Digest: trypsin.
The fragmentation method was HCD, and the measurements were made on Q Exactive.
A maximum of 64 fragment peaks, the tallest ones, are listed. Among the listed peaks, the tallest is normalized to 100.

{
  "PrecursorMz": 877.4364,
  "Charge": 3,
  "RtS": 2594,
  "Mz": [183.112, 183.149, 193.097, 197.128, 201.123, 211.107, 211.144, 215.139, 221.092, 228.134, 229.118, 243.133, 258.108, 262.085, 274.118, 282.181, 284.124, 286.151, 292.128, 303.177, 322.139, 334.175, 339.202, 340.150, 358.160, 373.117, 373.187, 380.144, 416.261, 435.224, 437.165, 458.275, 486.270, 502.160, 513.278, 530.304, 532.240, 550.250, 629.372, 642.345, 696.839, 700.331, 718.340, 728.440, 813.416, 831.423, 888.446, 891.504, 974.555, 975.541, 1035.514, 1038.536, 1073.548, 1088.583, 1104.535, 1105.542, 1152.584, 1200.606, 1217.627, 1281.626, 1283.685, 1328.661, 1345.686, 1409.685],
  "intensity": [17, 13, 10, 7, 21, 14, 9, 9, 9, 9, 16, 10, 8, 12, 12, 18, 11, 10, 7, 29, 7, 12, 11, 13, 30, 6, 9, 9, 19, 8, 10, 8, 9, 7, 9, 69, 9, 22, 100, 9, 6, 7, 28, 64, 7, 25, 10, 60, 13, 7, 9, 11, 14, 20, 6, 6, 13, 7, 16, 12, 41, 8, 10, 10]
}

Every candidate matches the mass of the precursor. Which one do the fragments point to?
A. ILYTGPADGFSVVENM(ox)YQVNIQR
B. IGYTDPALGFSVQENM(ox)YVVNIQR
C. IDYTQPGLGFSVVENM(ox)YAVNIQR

B.

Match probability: 0.99
Fragment ions: 629.372: y5 | 530.304: y4 | 728.440: y6 | 891.504: y7 | 303.177: y2 | 718.340: b7 | 831.423: b8 | 550.250: b5 | 1088.583: y9-CH4SO | 416.261: y3 | 282.181: int(PAL) | 1217.627: y10-CH4SO | 1152.584: y9 | 1281.626: y10 | 274.118: int(GFS-H2O) | 334.175: b3 | 262.085: int(NM(ox)) | 339.202: int(PALG) | 284.124: int(DPA) | 1038.536: y8 | 193.097: int(GY-CO) | 888.446: b9 | 1345.686: y11-CH4SO | 286.151: y2-NH3 | 1409.685: y11 | 437.165: int(GYTD) | 1035.514: b10 | 532.240: b5-H2O | 228.134: int(VQ) | 486.270: int(PALGF) | 221.092: int(GY) | 513.278: y4-NH3 | 380.144: int(YTD) | 258.108: int(QE) | 435.224: b4 | 322.139: int(GYT) | 813.416: b8-H2O | 292.128: int(GFS) | 700.331: b7-H2O | 1105.542: b11-H2O M+1 | 1104.535: b11-H2O